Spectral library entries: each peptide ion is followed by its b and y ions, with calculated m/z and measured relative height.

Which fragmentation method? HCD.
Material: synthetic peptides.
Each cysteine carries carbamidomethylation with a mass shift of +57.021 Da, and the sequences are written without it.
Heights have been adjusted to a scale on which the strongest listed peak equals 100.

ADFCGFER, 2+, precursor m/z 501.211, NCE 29
175.12 11 y1
187.07 18 b2
304.16 6 y2
334.14 8 b3
334.64 12 y5^2+
408.18 21 y6^2+
451.23 8 y3
494.17 1 b4
508.25 100 y4
668.28 92 y5
815.35 49 y6
930.38 13 y7

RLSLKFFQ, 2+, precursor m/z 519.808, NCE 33
147.08 100 y1
294.14 72 y2
373.24 44 b6^2+
441.21 4 y3
446.77 27 b7^2+
470.31 27 b4
569.31 5 y4
598.40 93 b5
745.47 70 b6
892.54 42 b7

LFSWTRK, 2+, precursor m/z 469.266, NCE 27
147.11 2 y1
261.16 26 b2
295.67 1 y4^2+
303.21 1 y2
339.19 20 y5^2+
348.19 5 b3
404.26 7 y3
412.72 34 y6^2+
590.34 15 y4
677.37 100 y5
791.42 2 b6
824.44 16 y6

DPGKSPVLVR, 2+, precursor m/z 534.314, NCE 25
175.12 1 y1
213.09 1 b2
398.20 3 b4
399.76 1 y7^2+
428.27 4 y8^2+
476.80 100 y9^2+
485.24 1 b5
583.39 6 y5
670.42 12 y6
798.52 1 y7
855.54 2 y8

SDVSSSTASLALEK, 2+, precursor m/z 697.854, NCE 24
147.11 5 y1
203.07 18 b2
276.16 8 y2
302.13 39 b3
389.17 23 b4
389.24 10 y3
460.28 13 y4
476.20 6 b5
547.29 2 y11^2+
563.23 3 b6
573.36 6 y5
596.82 14 y12^2+
660.39 24 y6
664.28 3 b7
731.43 26 y7
735.32 3 b8
832.48 30 y8
919.51 49 y9
1006.54 60 y10
1093.57 100 y11
1119.55 2 b12
1192.64 7 y12

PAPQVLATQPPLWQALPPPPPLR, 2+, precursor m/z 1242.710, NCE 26
175.12 2 y1
394.21 3 b4
482.31 2 y4
493.28 12 b5
579.36 3 y5
606.36 13 b6
676.41 9 y6
677.40 16 b7
773.47 85 y7
778.45 8 b8
789.96 6 y14^2+
906.50 42 b9
1085.65 2 y10
1158.67 15 y21^2+
1481.86 6 y13
1578.92 100 y14
1706.97 11 y15
1711.95 18 b16
1808.02 10 y16
1809.01 3 b17
1879.06 8 y17
1992.14 2 y18

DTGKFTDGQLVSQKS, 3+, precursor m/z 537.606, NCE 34
106.05 18 y1
217.08 44 b2
225.12 2 y4^2+
234.14 59 y2
274.10 2 b3
274.66 8 y5^2+
331.20 2 y6^2+
362.20 12 y3
383.17 2 b7^2+
402.20 8 b4
411.69 8 b8^2+
449.24 100 y4
475.71 6 b9^2+
532.26 6 b10^2+
548.30 72 y5
605.31 4 y11^2+
650.31 10 b6
661.39 28 y6
669.36 1 y12^2+
689.34 4 b13^2+
697.87 4 y13^2+
765.34 10 b7
789.45 2 y7
822.36 8 b8
846.47 2 y8
950.42 25 b9
961.49 1 y9
1063.51 6 b10